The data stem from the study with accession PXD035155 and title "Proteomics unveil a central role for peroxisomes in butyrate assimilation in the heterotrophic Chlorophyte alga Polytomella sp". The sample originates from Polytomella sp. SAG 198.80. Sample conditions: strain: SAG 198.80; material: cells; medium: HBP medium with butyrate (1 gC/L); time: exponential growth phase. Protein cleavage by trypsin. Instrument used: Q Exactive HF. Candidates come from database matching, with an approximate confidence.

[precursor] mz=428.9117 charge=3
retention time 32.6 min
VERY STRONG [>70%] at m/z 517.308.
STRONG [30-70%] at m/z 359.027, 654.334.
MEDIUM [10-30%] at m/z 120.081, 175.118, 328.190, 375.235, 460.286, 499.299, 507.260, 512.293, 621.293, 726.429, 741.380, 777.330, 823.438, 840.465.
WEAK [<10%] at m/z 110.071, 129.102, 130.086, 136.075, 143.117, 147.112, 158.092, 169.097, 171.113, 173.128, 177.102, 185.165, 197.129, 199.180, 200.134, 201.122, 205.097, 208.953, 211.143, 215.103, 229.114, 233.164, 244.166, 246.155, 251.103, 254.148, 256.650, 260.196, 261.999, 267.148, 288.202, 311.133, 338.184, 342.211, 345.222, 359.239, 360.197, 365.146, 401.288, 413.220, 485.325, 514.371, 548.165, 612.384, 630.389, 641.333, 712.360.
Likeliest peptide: VDLVNNLGTIAR, 0.99
Theoretical neutral mass: 1283.7197 Da | Precursor error: -5.0 ppm | Share of listed intensity explained: 39% | Backbone bonds with an ion: 7 of 11 | Stretches of unproven order: V1-D2, L3-N6
Peak annotations: int. LG-CO 143.117, y1-NH3 158.092, int. LG 171.113, y1 175.118, b2 215.103, y2 246.155, y3-NH3 342.211, y3 359.239, y4 460.286, y5-H2O 499.299, y5 517.308, y6-H2O 612.384, y6 630.389, y7-H2O 726.429, y8-H2O 840.465